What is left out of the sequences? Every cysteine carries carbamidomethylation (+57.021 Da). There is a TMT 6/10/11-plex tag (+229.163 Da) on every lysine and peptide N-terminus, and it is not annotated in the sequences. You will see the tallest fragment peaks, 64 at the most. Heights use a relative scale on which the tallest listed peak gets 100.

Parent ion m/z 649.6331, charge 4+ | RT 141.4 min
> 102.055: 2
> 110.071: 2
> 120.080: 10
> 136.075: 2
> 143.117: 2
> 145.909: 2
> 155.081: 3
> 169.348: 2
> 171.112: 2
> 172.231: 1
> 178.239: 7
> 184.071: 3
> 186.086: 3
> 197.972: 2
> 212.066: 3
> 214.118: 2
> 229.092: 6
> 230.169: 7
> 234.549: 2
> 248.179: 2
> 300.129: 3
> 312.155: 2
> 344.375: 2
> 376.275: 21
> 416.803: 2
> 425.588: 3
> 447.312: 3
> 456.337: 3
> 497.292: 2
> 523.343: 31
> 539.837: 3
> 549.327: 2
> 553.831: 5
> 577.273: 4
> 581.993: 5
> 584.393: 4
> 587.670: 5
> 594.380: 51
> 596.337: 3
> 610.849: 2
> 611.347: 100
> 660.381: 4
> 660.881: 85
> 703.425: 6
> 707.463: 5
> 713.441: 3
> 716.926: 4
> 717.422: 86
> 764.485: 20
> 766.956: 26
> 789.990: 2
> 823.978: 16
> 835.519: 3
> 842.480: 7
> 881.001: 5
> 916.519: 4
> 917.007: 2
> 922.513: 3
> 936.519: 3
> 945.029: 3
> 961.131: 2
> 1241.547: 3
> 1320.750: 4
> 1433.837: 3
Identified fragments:
ion	m/z
b7 2+	611.347
b9 2+	717.422
b8 2+	660.881
y3	594.380
y2	523.343
b10 2+	766.956
y1	376.275
y5	764.485
b11 2+	823.978
imm(F)	120.080
whole tag	230.169
int. NN	229.092
b12 2+	881.001
b6 2+	553.831
y4	707.463
b13 2+	916.519
b8	1320.750
int. NNA	300.129
y6	835.519
b14-NH3 2+	936.519
b14 2+	945.029
b9	1433.837
int. NA	186.086
int. VN	214.118
int. GL	171.112
int. GL-CO	143.117
b5 2+	497.292
imm(Y)	136.075
imm(E)	102.055
Hits:
  KEYGGLDVLVNNAGIAFK, 99%
Modified residues: only the fixed ones; Calculated monoisotopic mass: 2594.5041 Da; Precursor error: -0.3 ppm; Observed mass: 2594.503 Da

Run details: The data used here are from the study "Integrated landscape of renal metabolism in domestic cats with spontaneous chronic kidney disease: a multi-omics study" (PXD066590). The sample under study is from Felis catus. Sample conditions: material: kidney cortex. Enzymatic digestion was performed using trypsin. Mass spectrometer: Orbitrap Fusion Lumos.